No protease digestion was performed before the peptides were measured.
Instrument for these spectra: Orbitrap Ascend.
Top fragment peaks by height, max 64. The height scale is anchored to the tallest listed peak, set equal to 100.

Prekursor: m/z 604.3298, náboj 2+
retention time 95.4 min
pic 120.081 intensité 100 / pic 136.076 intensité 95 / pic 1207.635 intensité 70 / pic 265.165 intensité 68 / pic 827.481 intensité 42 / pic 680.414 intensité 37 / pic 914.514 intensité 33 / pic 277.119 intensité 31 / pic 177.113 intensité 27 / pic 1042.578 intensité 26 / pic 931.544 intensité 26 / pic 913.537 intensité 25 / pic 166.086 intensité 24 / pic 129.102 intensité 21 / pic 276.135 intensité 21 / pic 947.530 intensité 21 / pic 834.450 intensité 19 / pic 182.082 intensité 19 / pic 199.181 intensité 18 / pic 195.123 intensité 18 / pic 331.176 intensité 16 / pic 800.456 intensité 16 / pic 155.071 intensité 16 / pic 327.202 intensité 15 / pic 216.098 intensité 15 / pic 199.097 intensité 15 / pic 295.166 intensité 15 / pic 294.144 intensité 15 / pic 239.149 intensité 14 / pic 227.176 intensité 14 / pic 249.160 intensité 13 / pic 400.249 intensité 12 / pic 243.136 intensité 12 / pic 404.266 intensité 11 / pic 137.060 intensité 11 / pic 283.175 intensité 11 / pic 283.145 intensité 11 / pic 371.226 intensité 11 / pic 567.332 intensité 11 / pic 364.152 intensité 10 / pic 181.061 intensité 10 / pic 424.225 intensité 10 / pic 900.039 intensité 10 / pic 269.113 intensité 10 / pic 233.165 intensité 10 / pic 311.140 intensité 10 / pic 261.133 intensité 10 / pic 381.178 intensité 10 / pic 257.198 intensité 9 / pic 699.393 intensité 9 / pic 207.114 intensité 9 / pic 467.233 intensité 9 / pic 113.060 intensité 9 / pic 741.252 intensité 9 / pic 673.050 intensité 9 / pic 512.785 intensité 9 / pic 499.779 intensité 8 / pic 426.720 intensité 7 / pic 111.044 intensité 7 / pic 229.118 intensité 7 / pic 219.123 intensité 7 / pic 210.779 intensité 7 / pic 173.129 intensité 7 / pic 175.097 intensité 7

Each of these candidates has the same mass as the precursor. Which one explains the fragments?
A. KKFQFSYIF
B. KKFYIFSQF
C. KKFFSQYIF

Option B. Matched b and y ions stand at 4 for A, 10 for B and 4 for C.

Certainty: 0.99
Peak annotations: y1 (166.086), y2 (294.144), y3 (381.178), b2 (257.198), b3 (404.266), b4 (567.332), b5 (680.414), b6 (827.481), b7 (914.514), b8 (1042.578), y2-H2O (276.135), y2-NH3 (277.119), y3-NH3 (364.152), b8-H2O(2+) (512.785), int. FYI (424.225), imm(F) (120.081), imm(Y) (136.076)